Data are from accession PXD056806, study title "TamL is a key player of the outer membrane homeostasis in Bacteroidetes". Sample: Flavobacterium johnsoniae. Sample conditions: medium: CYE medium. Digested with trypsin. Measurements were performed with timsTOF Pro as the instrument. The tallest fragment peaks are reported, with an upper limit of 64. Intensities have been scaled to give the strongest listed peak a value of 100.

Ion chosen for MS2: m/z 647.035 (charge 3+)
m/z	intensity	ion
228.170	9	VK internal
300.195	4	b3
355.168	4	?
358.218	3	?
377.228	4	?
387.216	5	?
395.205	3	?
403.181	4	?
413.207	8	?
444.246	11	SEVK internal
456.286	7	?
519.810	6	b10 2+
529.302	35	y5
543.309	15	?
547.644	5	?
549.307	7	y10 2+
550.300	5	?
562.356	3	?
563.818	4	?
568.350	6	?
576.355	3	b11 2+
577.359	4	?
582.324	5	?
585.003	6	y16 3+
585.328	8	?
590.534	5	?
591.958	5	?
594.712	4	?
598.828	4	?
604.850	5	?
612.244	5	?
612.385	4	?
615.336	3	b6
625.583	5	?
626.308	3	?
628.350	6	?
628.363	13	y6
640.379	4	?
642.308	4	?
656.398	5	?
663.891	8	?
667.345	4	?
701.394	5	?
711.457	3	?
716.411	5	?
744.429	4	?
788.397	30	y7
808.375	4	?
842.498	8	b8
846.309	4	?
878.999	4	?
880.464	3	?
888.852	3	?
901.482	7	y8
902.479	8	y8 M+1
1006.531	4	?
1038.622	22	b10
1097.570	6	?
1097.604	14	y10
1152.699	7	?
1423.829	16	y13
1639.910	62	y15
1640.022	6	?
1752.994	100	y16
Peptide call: SVISEVKVPVLC[+57.0215]VPVDAK
Estimated confidence: 0.99
Monoisotopic mass: 1938.0860 Da | Intensity explained: 62% | Bonds covered: 9 of 17 | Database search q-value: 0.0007